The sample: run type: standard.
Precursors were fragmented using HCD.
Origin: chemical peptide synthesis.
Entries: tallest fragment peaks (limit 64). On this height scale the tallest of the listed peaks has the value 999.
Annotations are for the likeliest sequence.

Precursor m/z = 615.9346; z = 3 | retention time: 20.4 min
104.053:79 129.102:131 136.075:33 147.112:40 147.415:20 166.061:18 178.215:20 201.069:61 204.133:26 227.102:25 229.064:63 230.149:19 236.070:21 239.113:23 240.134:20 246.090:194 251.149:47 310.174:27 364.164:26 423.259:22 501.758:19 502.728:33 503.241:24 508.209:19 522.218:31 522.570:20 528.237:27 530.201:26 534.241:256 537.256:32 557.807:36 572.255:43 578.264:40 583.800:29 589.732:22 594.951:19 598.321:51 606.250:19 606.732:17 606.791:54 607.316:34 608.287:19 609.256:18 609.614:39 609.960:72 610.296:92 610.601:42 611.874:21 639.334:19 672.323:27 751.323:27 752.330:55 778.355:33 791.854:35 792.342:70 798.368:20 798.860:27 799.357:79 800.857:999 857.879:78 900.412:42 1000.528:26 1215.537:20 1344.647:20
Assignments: y1 (147.11) | y2 (310.17) | y3 (423.26) | y5 (639.33) | y6 (799.36) | y7 (900.41) | y10 (1215.54) | y12(2+) (752.33) | y13(2+) (800.86) | y13(3+) (534.24) | y14(2+) (857.88) | y14(3+) (572.26) | b2 (246.09) | y1-H2O (129.10) | y13-H2O(2+) (791.85) | y13-NH3(2+) (792.34) | b2-NH3 (229.06) | imm(M) (104.05) | imm(Y) (136.08)
Ranked matches:
* MNPC(cam)KNNSTC(cam)TDLYK, probability 99%
Modified residues: carbamidomethylation on C4 and carbamidomethylation on C10
Elemental formula: C74H120N22O27S3
Theoretical neutral mass: 1844.7855 Da
Observed mass: 1844.782 Da
Order not shown by the fragments: C4-K5, N6-S8, T11-D12